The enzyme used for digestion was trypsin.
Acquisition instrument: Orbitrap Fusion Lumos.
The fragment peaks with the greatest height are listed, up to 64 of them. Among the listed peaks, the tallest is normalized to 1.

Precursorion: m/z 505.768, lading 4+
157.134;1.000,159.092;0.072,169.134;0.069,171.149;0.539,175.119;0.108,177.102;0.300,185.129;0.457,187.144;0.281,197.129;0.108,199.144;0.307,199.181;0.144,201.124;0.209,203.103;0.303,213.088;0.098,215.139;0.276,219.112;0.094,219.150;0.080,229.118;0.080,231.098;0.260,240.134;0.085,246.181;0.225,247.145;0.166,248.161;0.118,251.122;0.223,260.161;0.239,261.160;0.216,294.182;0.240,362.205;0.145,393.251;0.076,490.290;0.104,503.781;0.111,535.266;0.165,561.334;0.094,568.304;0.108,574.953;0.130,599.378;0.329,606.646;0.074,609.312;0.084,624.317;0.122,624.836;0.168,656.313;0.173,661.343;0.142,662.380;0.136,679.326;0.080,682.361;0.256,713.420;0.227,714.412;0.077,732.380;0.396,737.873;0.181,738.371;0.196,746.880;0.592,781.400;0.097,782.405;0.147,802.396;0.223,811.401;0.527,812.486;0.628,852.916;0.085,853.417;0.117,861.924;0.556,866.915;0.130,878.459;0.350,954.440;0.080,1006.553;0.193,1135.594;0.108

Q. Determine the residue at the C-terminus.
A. K (lysine).

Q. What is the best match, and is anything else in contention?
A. ALLTEEDLEKSETAKNTK
Probability correct: 99%

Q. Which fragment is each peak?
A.
157.134  a2+
746.880  y13++
861.924  y15++
811.401  y14++
185.129  b2+
878.459  y8+
203.103  int(TE-CO)
187.144  int(LT-CO)
215.139  int(LT)
231.098  int(TE)
682.361  y12++
802.396  y14-H2O++
201.124  int(DL-CO)
738.371  y13-NH3++
1006.553  y9+
737.873  y13-H2O++
624.836  y11++
362.205  y3+
662.380  y6+
574.953  y15+++
248.161  y2+
853.417  y15-NH3++
503.781  y9++
1135.594  y10+
197.129  int(LT-H2O)
568.304  y10++
213.088  int(TE-H2O)
561.334  y5+
852.916  y15-H2O++
229.118  int(DL)

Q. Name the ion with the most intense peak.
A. m/z 157.134 corresponds to a2+, i.e. the first 2 residues (AL), charge 1+, minus CO.

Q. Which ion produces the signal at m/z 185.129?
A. It is b2+ at m/z 185.129: the first 2 residues (AL), charge 1+.

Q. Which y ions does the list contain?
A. y2, y3, y5, y6, y8, y9, y10, y11, y12, y13, y14 and y15.